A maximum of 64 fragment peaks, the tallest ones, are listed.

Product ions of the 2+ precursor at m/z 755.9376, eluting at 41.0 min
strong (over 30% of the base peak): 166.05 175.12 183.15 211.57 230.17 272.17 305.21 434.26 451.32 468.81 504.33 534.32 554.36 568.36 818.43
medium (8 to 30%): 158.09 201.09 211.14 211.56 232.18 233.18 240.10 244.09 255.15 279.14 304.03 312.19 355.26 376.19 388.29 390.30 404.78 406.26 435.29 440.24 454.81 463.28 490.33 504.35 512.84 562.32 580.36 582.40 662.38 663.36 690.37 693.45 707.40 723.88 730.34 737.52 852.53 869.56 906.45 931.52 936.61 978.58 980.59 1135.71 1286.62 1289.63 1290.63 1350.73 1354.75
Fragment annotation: 451.32: y1; 580.36: y2; 693.45: y3; 434.26: b1; 562.32: b2; 690.37: b3; 818.43: b4; 931.52: b5; 406.26: a1; 534.32: a2; 662.38: a3; 305.21: intact tag
Suggested sequence: [TMTpro]-EQQQIEK[TMTpro]
Match confidence: 0.99
Modifications: a TMTpro tag on the N-terminus and a TMTpro tag on K7 | Elemental formula: C53[13C]14H113N13[15N]4O21 | Calculated mass: 1509.8648 Da | Precursor error: -2.7 ppm | Explained intensity: 24% | Bond coverage: 6 of 6 | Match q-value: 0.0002 | Precursor neutral mass: 1509.861 Da | Stretches of unproven order: none

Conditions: Source species: Rattus norvegicus. Experimental condition: strain: Wistar (RjHan:WI), male; material: liver; fraction: 2. The digesting enzyme was trypsin. Acquisition: HCD on Q Exactive HF.